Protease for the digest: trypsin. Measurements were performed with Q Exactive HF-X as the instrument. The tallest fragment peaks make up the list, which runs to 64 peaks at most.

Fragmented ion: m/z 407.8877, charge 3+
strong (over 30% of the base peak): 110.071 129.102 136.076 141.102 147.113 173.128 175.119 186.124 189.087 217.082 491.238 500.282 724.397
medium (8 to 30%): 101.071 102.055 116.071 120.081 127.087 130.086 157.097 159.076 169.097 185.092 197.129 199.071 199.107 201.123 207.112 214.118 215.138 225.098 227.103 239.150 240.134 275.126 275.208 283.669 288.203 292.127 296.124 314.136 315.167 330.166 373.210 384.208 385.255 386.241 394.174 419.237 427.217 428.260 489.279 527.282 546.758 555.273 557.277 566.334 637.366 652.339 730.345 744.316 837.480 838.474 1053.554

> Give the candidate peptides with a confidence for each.
APSELSAYQKK [99%]

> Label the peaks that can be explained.
y1 147.113
y2 275.208
y4 566.334
y4++ 283.669
y5 637.366
y6 724.397
y7 837.480
y9 1053.554
y9++ 527.282
y10+++ 384.208
b2 169.097
y1-H2O 129.102
y1-NH3 130.086
y3-H2O 385.255
y3-NH3 386.241
a2 141.102
internal-PSE-H2O 296.124
internal-PSE 314.136
internal-SEL 330.166
internal-PSEL 427.217
Q immonium 101.071
E immonium 102.055
Y immonium 136.076